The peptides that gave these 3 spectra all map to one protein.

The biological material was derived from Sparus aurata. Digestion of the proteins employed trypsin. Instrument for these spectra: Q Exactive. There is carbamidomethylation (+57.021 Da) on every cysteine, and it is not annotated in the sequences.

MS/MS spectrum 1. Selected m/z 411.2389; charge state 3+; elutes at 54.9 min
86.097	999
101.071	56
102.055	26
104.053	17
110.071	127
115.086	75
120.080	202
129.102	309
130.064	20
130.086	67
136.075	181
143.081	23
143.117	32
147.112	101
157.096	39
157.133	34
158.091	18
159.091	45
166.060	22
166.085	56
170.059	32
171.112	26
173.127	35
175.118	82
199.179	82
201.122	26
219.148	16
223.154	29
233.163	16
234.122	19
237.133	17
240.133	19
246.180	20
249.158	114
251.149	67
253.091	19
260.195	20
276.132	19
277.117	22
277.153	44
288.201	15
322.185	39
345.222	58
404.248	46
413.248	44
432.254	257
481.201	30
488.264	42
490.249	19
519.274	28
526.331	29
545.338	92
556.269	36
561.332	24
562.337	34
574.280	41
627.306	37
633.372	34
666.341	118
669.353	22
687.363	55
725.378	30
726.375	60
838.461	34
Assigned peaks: 86.097: imm L/I; 101.071: imm Q; 102.055: imm E; 120.080: b(2)-H2O++; 143.117: GL-CO internal; 158.091: y(1)-NH3; 171.112: GL internal; 173.127: SL-CO internal; 175.118: y(1); 201.122: SL internal; 240.133: b(2)-NH3; 288.201: y(2); 345.222: y(3); 432.254: y(4); 545.338: y(5); 556.269: b(5)-H2O; 574.280: b(5); 669.353: b(6)-H2O; 687.363: b(6)
Candidate peptides:
1. KQTESLLSGLR (confidence 0.99)

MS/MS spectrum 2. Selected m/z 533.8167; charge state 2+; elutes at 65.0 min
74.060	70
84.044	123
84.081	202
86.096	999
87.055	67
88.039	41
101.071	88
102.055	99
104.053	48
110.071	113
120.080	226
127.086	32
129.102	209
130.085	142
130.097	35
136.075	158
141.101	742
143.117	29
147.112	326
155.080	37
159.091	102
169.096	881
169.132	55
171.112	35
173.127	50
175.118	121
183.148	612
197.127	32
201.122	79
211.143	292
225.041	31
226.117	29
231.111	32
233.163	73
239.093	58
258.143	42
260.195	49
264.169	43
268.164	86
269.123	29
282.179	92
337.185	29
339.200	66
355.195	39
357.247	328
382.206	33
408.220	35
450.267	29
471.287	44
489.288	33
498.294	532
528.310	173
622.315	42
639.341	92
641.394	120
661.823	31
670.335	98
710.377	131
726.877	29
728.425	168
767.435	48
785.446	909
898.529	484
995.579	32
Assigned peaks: 84.081: imm K-NH3; 86.096: imm L/I; 87.055: imm N; 129.102: y(1)-H2O; 130.085: y(1)-NH3; 141.101: a(2); 143.117: LG-CO internal; 147.112: y(1); 169.096: b(2); 171.112: LG internal; 173.127: SI-CO internal; 183.148: PL-CO internal; 201.122: SI internal; 211.143: PL internal; 258.143: LGS internal; 260.195: y(2); 264.169: b(3)-H2O; 268.164: PLG internal; 269.123: GNP internal; 282.179: b(3); 339.200: b(4); 355.195: PLGS internal; 357.247: y(3); 382.206: IGNP internal; 408.220: b(5)-H2O; 471.287: y(4); 489.288: y(10)-H2O++; 498.294: y(10)++; 528.310: y(5); 641.394: y(6); 710.377: b(8); 728.425: y(7); 767.435: y(8)-H2O; 785.446: y(8); 898.529: y(9); 995.579: y(10)
Candidate peptides:
1. APLGSIGNPIK (confidence 0.99)

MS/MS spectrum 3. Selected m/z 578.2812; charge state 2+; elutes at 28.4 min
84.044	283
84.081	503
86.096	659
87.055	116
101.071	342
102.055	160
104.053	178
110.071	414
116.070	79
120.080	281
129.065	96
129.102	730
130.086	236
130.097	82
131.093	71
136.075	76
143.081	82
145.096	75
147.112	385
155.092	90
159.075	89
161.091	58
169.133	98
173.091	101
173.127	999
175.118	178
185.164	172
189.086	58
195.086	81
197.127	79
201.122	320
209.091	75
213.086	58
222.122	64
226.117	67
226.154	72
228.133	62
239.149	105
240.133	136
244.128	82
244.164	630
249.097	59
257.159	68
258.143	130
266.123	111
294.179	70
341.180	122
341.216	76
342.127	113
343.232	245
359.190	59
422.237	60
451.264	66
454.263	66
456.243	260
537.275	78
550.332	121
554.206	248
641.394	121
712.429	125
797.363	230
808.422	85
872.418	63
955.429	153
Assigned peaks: 84.044: imm E-H2O; 84.081: imm K-NH3; 86.096: imm L/I; 102.055: imm E; 129.102: y(1)-H2O; 130.086: y(1)-NH3; 147.112: y(1); 173.127: a(2); 201.122: b(2); 226.154: y(2)-H2O; 240.133: b(3)-H2O; 244.164: y(2); 258.143: b(3); 341.180: b(4)-H2O; 342.127: PED internal; 359.190: b(4); 456.243: b(5); 554.206: PEDPD internal; 797.363: b(8); 955.429: y(9)
Candidate peptides:
1. SIGTPEDPDPK (confidence 0.99)

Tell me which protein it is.
Calpain 12 (capn12, A0A671VZW4).

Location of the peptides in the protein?
APLGSIGNPIK (17-27), SIGTPEDPDPK (58-68), KQTESLLSGLR (629-639).

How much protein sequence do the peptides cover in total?
That is 33 of 733 residues, so 5%.